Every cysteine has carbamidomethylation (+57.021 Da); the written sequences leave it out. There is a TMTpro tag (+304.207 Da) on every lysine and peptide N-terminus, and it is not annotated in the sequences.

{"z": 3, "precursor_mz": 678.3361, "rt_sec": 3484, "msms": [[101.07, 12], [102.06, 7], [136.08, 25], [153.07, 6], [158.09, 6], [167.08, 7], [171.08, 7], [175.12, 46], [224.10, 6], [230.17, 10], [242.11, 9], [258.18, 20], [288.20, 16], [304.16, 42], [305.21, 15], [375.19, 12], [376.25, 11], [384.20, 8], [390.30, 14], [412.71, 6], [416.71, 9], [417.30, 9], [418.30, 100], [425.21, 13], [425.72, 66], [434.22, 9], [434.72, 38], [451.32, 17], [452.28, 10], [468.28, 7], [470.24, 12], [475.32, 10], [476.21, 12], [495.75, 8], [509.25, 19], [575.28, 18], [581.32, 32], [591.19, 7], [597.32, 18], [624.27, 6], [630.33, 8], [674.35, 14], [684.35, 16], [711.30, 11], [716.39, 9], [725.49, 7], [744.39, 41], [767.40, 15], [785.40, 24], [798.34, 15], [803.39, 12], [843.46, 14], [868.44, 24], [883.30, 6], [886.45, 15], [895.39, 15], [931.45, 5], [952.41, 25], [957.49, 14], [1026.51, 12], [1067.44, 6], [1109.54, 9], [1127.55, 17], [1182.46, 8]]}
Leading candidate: FEYVNGSQEVVGDER isolated at M+1
Conf.: 0.80
Next best: FEYVNGSEEVVGDER 0.10
Measured neutral mass: 2031.986 Da (M+1 peak)
Peaks accounted for for the first candidate:
- 101.07: immonium Q
- 102.06: immonium E
- 136.08: immonium Y
- 158.09: y1-NH3
- 175.12: y1
- 304.16: y2
- 305.21: intact tag
- 452.28: b1
- 476.21: y4
- 575.28: y5
- 581.32: b2
- 674.35: y6
- 716.39: a3
- 744.39: b3
- 803.39: y7
- 843.46: b4
- 931.45: y8
Probably co-isolated: LPPLQDDGPSSDNYGR (3+), giving y4 509.25, y5 624.27, y6 711.30, b4 725.49, y7 798.34, y8 895.39, y9 952.41, y10 1067.44, y11 1182.46

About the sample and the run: The sample was prepared from Arabidopsis thaliana. The sample: material: seedlings; medium: MS solid medium. The protease used was trypsin. Instrument: Q Exactive HF, HCD.